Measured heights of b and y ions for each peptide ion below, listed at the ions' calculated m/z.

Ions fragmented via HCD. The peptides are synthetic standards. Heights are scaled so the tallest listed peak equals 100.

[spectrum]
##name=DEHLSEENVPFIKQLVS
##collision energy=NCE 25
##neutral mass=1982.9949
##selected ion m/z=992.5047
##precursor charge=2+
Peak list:
peak(205.118, 1) <y2>
peak(382.136, 28) <b3>
peak(446.261, 7) <y4>
peak(495.220, 25) <b4>
peak(527.228, 1) <b9++>
peak(574.356, 29) <y5>
peak(575.754, 1) <b10++>
peak(582.252, 11) <b5>
peak(649.288, 1) <b11++>
peak(687.440, 6) <y6>
peak(705.830, 2) <b12++>
peak(711.294, 8) <b6>
peak(769.878, 3) <b13++>
peak(833.907, 38) <b14++>
peak(840.337, 10) <b7>
peak(870.470, 15) <y15++>
peak(890.449, 69) <b15++>
peak(931.561, 53) <y8>
peak(934.991, 7) <y16++>
peak(939.983, 73) <b16++>
peak(954.380, 19) <b8>
peak(1030.630, 4) <y9>
peak(1053.448, 100) <b9>
peak(1144.672, 4) <y10>
peak(1150.501, 3) <b10>
peak(1273.715, 3) <y11>
peak(1297.570, 6) <b11>
peak(1402.758, 2) <y12>
peak(1410.654, 13) <b12>
peak(1489.790, 3) <y13>

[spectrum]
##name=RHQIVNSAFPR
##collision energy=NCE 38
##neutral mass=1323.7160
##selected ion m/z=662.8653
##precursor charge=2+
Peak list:
peak(175.119, 100) <y1>
peak(272.172, 52) <y2>
peak(317.693, 13) <b5++>
peak(374.714, 14) <b6++>
peak(418.230, 56) <b7++>
peak(422.226, 14) <b3>
peak(490.277, 12) <y4>
peak(691.352, 15) <y6>
peak(790.421, 54) <y7>
peak(835.453, 17) <b7>
peak(903.505, 77) <y8>
peak(906.490, 66) <b8>
peak(1031.563, 80) <y9>
peak(1053.559, 57) <b9>
peak(1150.612, 12) <b10>
peak(1168.622, 91) <y10>

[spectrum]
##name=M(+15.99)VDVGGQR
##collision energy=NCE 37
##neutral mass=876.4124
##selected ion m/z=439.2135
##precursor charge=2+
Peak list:
peak(175.119, 52) <y1>
peak(247.111, 18) <b2>
peak(303.178, 2) <y2>
peak(360.199, 11) <y3>
peak(362.138, 17) <b3>
peak(417.220, 78) <y4>
peak(516.289, 95) <y5>
peak(631.316, 100) <y6>
peak(730.384, 15) <y7>

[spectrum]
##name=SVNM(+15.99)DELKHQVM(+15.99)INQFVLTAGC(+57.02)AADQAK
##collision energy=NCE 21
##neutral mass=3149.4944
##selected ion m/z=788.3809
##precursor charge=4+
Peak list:
peak(147.113, 9) <y1>
peak(218.150, 6) <y2>
peak(382.174, 8) <y7++>
peak(446.203, 5) <y9++>
peak(461.235, 13) <y4>
peak(496.727, 15) <y10++>
peak(532.273, 17) <y5>
peak(553.269, 11) <y11++>
peak(600.619, 25) <b15+++>
peak(603.310, 20) <y6>
peak(649.641, 30) <b16+++>
peak(682.664, 26) <b17+++>
peak(720.359, 15) <b18+++>
peak(740.030, 12) <y20+++>
peak(754.042, 18) <b19+++>
peak(763.340, 34) <y7>
peak(782.728, 65) <y21+++>
peak(796.728, 13) <b21+++>
peak(797.388, 12) <y15++>
peak(820.362, 100) <y8>
peak(891.399, 37) <y9>
peak(900.424, 31) <b15++>
peak(973.959, 40) <b16++>
peak(992.447, 29) <y10>
peak(1002.137, 8) <b27+++>
peak(1023.493, 54) <b17++>
peak(1070.494, 6) <b9>
peak(1080.035, 19) <b18++>
peak(1105.531, 16) <y11>
peak(1130.559, 5) <b19++>

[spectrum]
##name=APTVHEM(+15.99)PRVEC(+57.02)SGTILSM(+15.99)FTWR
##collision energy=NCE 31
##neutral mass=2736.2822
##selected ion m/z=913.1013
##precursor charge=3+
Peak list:
peak(169.097, 33) <b2>
peak(270.145, 100) <b3>
peak(369.213, 50) <b4>
peak(506.272, 67) <b5>
peak(635.315, 41) <b6>
peak(756.350, 32) <y5>
peak(843.382, 99) <y6>
peak(891.419, 44) <b16++>
peak(956.466, 54) <y7>
peak(978.477, 71) <y16++>
peak(1051.995, 44) <y17++>
peak(1116.516, 69) <y18++>
peak(1170.598, 32) <y9>
peak(1185.045, 71) <y19++>

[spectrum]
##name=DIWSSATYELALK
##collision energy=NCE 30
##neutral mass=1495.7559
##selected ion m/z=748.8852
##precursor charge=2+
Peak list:
peak(147.113, 16) <y1>
peak(229.118, 23) <b2>
peak(260.197, 16) <y2>
peak(331.234, 21) <y3>
peak(415.198, 18) <b3>
peak(444.318, 23) <y4>
peak(502.230, 10) <b4>
peak(573.361, 15) <y5>
peak(634.830, 8) <y11++>
peak(736.424, 23) <y6>
peak(837.472, 41) <y7>
peak(908.509, 37) <y8>
peak(995.541, 74) <y9>
peak(1082.573, 100) <y10>
peak(1268.652, 32) <y11>

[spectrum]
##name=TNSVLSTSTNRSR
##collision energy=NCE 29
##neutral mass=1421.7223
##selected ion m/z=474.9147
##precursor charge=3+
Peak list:
peak(175.119, 2) <y1>
peak(216.098, 21) <b2>
peak(262.151, 1) <y2>
peak(266.651, 1) <y4++>
peak(303.130, 6) <b3>
peak(317.175, 1) <y5++>
peak(360.691, 1) <y6++>
peak(402.198, 1) <b4>
peak(411.215, 5) <y7++>
peak(454.731, 36) <y8++>
peak(511.273, 100) <y9++>
peak(515.282, 1) <b5>
peak(532.295, 1) <y4>
peak(560.807, 27) <y10++>
peak(604.323, 90) <y11++>
peak(633.343, 1) <y5>
peak(661.345, 12) <y12++>
peak(703.362, 1) <b7>
peak(720.375, 1) <y6>
peak(821.422, 1) <y7>
peak(891.442, 1) <b9>
peak(908.454, 1) <y8>